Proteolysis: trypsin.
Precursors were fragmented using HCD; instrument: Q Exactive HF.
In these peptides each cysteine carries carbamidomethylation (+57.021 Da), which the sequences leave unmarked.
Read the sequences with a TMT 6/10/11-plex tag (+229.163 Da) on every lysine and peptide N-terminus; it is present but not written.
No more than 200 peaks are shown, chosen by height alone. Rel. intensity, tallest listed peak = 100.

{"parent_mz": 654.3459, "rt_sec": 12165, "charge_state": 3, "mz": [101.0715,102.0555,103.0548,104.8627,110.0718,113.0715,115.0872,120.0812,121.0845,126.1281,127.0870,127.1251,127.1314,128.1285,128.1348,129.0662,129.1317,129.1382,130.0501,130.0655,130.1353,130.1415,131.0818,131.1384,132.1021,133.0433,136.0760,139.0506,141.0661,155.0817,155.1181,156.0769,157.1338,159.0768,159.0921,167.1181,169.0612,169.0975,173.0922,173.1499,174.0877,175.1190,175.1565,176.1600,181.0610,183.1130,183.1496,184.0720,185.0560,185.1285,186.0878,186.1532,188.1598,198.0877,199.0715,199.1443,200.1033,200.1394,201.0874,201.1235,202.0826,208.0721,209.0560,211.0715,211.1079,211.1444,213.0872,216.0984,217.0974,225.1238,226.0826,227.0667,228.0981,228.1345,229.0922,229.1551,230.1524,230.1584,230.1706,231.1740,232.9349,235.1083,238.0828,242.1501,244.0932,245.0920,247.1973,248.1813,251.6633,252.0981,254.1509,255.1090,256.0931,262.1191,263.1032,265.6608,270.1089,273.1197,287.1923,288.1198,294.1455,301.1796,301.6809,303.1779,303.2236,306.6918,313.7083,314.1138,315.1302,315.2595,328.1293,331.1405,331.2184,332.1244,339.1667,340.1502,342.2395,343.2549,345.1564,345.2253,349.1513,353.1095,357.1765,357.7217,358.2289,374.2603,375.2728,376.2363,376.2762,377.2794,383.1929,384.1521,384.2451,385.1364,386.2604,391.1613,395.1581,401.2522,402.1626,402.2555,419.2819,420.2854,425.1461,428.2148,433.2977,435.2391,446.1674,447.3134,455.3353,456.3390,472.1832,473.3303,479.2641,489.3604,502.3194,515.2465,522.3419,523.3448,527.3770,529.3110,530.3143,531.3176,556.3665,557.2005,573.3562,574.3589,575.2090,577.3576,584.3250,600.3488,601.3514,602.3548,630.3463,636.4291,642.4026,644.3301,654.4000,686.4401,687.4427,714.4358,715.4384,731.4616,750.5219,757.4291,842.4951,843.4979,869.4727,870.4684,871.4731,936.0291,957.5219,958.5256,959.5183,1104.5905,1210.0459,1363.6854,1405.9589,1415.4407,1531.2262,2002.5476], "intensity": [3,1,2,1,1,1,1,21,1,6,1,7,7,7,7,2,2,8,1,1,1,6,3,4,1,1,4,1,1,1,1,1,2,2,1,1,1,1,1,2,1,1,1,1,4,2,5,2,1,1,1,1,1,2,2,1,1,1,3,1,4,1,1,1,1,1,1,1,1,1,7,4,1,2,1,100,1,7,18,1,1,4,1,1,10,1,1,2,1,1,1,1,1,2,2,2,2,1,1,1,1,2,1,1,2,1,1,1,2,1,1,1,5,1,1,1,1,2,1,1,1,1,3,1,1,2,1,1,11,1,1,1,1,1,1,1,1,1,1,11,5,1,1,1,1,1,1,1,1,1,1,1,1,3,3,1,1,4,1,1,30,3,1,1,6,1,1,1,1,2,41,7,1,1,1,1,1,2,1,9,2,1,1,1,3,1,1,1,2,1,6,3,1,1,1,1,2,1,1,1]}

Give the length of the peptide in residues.
A total of 16 residues.

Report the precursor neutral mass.
Take the m/z, subtract 1.00728, multiply what remains by 3, and you get 1960.016 Da.

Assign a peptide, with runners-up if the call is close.
- TAQAIQDFNSAENLPL, probability 0.99

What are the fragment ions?
- 101.0715: immonium Q
- 102.0555: immonium E
- 120.0812: immonium F
- 121.0845: immonium F iso1
- 126.1281: reporter
- 127.1251: reporter
- 127.1314: reporter
- 128.1285: reporter
- 128.1348: reporter
- 129.1317: reporter
- 129.1382: reporter
- 130.1353: reporter
- 130.1415: reporter
- 131.0818: internal-SA-CO
- 131.1384: reporter
- 132.1021: y1
- 141.0661: internal-SA-H2O
- 157.1338: internal-AI-CO
- 159.0768: internal-SA
- 173.0922: internal-AE-CO
- 174.0877: internal-NS-CO
- 184.0720: internal-NS-H2O
- 185.1285: internal-AI
- 200.1033: internal-AQ
- 200.1394: internal-NL-CO
- 201.0874: internal-AE
- 202.0826: internal-NS
- 211.1444: y2-H2O
- 216.0984: internal-QD-CO
- 228.1345: internal-NL
- 229.1551: y2
- 230.1584: y2 iso1
- 230.1706: cleaved tag
- 231.1740: cleaved tag iso1
- 235.1083: internal-DF-CO
- 242.1501: internal-IQ
- 244.0932: internal-QD
- 255.1090: internal-NSA-H2O
- 262.1191: internal-FN
- 263.1032: internal-DF
- 270.1089: internal-SAE-H2O
- 273.1197: internal-NSA
- 288.1198: internal-SAE
- 303.2236: a1
- 315.1302: internal-AEN
- 331.1405: internal-FNS-H2O
- 331.2184: b1
- 342.2395: y3
- 349.1513: internal-FNS
- 357.1765: internal-IQD
- 374.2603: a2
- 384.2451: b2-H2O
- 391.1613: internal-QDF
- 402.1626: internal-NSAE
- 402.2555: b2
- 428.2148: internal-AIQD
- 502.3194: a3
- 530.3143: b3
- 531.3176: b3 iso1
- 573.3562: a4
- 574.3589: a4 iso1
- 584.3250: b4-NH3
- 601.3514: b4
- 602.3548: b4 iso1
- 686.4401: a5
- 687.4427: a5 iso1
- 714.4358: b5
- 715.4384: b5 iso1
- 842.4951: b6
- 843.4979: b6 iso1
- 957.5219: b7
- 958.5256: b7 iso1
- 1104.5905: b8

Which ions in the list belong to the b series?
b1, b2, b3, b4, b5, b6, b7 and b8.